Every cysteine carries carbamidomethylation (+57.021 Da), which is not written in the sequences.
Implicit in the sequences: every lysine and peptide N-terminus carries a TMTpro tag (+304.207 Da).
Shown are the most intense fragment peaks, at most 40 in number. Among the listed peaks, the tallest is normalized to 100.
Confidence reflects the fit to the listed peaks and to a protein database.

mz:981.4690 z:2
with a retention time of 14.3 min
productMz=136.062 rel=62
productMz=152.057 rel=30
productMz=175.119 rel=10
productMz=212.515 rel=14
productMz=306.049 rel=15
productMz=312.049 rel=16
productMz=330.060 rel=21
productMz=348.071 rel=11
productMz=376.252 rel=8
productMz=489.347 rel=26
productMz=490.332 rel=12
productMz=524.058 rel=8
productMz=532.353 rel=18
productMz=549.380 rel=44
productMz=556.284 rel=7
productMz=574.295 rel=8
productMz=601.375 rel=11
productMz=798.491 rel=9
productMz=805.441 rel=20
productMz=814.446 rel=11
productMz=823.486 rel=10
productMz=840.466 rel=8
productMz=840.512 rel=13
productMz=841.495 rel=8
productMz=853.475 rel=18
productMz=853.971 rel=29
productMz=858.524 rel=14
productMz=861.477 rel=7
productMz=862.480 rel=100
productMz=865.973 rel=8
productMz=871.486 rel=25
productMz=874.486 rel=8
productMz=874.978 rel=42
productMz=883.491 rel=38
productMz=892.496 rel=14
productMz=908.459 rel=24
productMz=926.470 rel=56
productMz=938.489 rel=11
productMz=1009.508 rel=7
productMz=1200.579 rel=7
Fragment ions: y1 175.119, b1 376.252, b2 532.353, y5-H2O 556.284, y5 574.295, b3-H3PO4 601.375, y9-H2O 908.459, y9 926.470, b5-H3PO4 938.489, y10-H3PO4 1009.508
Best hit: ARS[+79.9663]RT[+79.9663]PPSAPSQSR
Certainty: 90%
Molecular formula: C68[13C]7H131N25[15N]2O30P2 | Backbone bonds with an ion: 5 of 13 | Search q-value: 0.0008 | Species: Mus musculus

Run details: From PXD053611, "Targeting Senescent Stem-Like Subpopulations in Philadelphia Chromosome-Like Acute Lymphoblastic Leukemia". The sample comes from Mus musculus. Conditions of this sample: run type: fraction series; material: leukemia cells from xenograft; health: CRLF2-rearranged Ph-like B-cell acute lymphoblastic leukemia; treatment: ruxolitinib in vivo; extract: TiO2 phosphopeptide enrichment; mixed channels: ruxolitinib 0, 3, 7, 28, 56 days in two xenograft models; fraction: 10. Peptides were produced with trypsin as the protease. Mass spectrometer: Q Exactive HF. Fragmentation method: HCD.